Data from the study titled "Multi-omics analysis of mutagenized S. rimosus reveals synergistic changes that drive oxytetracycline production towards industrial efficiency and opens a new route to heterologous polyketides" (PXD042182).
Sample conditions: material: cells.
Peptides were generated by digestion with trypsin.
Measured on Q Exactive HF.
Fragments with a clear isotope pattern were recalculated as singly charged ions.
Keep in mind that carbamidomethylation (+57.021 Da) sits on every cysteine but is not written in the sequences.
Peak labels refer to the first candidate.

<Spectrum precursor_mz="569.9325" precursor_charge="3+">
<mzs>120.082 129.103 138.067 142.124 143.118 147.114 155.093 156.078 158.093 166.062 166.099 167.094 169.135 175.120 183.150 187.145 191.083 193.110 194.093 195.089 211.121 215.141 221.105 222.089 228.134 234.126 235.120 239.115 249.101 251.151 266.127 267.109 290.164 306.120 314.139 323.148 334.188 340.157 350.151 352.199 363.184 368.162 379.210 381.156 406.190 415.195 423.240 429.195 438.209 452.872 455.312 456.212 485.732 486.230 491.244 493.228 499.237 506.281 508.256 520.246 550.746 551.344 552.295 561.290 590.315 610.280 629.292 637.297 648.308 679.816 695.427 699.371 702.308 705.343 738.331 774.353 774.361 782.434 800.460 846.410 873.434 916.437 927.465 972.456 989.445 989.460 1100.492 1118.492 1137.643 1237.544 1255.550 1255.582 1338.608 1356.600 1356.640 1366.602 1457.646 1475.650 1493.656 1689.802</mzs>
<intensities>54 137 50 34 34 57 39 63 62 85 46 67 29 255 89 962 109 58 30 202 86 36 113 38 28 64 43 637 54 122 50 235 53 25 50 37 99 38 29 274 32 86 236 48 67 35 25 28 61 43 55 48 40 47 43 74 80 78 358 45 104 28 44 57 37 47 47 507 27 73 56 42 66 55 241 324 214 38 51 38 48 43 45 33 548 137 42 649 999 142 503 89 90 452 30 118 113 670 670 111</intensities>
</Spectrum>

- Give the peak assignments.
  imm F = 120.08, y1-NH3 = 158.09, y1 = 175.12, a2 = 187.15, int(HT-CO) = 211.12, b2 = 215.14, int(HT-H2O) = 221.11, int(HT) = 239.12, int(HE-H2O) = 249.10, int(IH) = 251.15, int(HE) = 267.11, b3-H2O = 334.19, b3 = 352.20, y3 = 379.21, int(HEGG) = 381.16, y7-H2O++ = 429.20, y7++ = 438.21, y12+++ = 452.87, y4 = 508.26, y10-H2O++ = 550.75, b5 = 590.32, y5 = 637.30, y13-H2O++ = 738.33, y6 = 774.35, b9-H2O = 916.44, y9 = 989.45, y10-H2O = 1100.49, y10 = 1118.49, y11-H2O = 1237.54, y11 = 1255.55, y12 = 1356.60, y13-H2O = 1475.65, y13 = 1493.66

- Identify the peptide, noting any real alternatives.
  TIHTHEGGTHEEGFR - very strong, 99%